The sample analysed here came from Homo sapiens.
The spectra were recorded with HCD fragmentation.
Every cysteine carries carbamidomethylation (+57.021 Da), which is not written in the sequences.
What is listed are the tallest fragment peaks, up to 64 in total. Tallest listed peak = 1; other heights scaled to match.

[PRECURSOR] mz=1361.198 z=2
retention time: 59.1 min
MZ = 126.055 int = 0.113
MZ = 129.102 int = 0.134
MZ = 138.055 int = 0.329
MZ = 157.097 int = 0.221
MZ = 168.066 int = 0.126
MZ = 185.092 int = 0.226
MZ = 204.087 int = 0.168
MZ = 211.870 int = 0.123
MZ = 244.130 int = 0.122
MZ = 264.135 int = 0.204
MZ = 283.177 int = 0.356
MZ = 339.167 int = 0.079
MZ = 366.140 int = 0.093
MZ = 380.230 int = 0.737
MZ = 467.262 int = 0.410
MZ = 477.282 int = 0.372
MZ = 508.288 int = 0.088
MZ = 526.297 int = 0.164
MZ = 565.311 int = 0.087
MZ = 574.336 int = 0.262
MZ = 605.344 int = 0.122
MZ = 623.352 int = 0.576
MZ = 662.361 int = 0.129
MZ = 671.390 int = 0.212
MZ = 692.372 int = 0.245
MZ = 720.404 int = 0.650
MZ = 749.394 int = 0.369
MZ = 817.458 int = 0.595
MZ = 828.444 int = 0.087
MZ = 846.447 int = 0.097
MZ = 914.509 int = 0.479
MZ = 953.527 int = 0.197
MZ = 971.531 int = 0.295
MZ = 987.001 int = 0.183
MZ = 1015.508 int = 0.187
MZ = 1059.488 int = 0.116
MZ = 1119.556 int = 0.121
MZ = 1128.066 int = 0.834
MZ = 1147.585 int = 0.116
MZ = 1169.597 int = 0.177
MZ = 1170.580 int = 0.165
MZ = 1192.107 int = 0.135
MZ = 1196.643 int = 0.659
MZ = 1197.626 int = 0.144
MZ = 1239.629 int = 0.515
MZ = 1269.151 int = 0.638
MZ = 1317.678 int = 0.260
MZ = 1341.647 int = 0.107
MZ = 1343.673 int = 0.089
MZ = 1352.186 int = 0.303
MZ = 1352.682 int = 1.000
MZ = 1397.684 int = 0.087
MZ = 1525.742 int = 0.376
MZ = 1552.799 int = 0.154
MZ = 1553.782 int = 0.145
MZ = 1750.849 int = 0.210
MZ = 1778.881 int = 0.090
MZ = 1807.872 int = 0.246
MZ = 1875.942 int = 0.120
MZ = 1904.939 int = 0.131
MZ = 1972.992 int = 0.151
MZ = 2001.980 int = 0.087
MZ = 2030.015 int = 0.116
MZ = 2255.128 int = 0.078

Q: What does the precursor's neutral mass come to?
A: Subtract 1.00728 from the m/z and multiply the result by 2: 2720.381 Da.

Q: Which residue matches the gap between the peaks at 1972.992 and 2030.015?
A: Between the peaks lies a gap of 57.023, matching glycine (G), for which the residue mass is 57.021.

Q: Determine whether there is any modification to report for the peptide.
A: Yes. What should be reported: deamidation on Q12.

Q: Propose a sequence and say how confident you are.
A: SPPGKPQGPPPQ[Deamidated]GGNQPQGPPPPPGKPQ, 0.95

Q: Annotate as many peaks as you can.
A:
ion	m/z
parent-NH3++	1352.68
y(23)++	1128.07
int(PPGK)	380.23
y(12)	1196.64
y(7)	720.40
y(26)++	1269.15
y(8)	817.46
y(6)	623.35
b(26)++	1239.63
y(9)	914.51
b(5)	467.26
b(16)	1525.74
int(PPGKP)	477.28
b(8)	749.39
int(PGK)	283.18
parent-H2O++	1352.19
y(10)	971.53
int(PPPPGK)	574.34
y(27)++	1317.68
b(19)	1807.87
b(7)	692.37
b(2)	185.09
a(2)	157.10
b(18)	1750.85
b(3)-H2O	264.14
y(21)++	1015.51
y(20)++	987.00
b(12)	1169.60
y(5)	526.30
y(16)	1552.80
y(20)	1972.99
y(24)++	1192.11
b(20)	1904.94
int(PPGKPQ)	605.34
y(2)	244.13
y(23)-NH3++	1119.56
y(19)	1875.94
y(21)	2030.02
b(9)	846.45
y(18)	1778.88
int(PGKPQ)	508.29
b(15)	1397.68
b(21)	2001.98
b(9)-H2O	828.44
int(PGKPQG)	565.31
b(4)	339.17
y(23)	2255.13

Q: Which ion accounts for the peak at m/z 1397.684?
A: The ion b(15) gives the peak at m/z 1397.684; it corresponds to the first 15 residues (SPPGKPQGPPPQGGN), charge 1+.

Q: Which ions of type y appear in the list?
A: y2, y5, y6, y7, y8, y9, y10, y12, y16, y18, y19, y20, y21, y23, y24, y26 and y27.